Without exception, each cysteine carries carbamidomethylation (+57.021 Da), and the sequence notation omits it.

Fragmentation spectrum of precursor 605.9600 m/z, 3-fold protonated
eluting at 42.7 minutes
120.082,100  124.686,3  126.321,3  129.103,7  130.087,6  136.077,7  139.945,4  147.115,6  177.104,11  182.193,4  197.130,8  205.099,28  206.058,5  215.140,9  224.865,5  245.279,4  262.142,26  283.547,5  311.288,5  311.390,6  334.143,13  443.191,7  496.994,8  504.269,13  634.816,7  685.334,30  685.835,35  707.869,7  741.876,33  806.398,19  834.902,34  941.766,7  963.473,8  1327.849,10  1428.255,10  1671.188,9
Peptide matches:
  FGEITDTYQKEIEDK (90%)
PTMs: none
Chemical formula: C80H122N18O30
Share of listed intensity explained: 78%
Neutral mass: 1814.858 Da
Fragment assignments: y1 at 147.12, y2 at 262.14, y4 at 504.27, y10^2 at 634.82, y11^2 at 685.33, y12^2 at 741.88, y13^2 at 806.40, y14^2 at 834.90, b2 at 205.10, b3 at 334.14, y1-H2O at 129.10, y1-NH3 at 130.09, a2 at 177.10, internal-IT-H2O at 197.13, internal-IT at 215.14, immonium F at 120.08, immonium Y at 136.08, y11^2 13C at 685.84

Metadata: Biological source: Homo sapiens. Peptides were generated by digestion with trypsin. MS/MS fragmentation: HCD.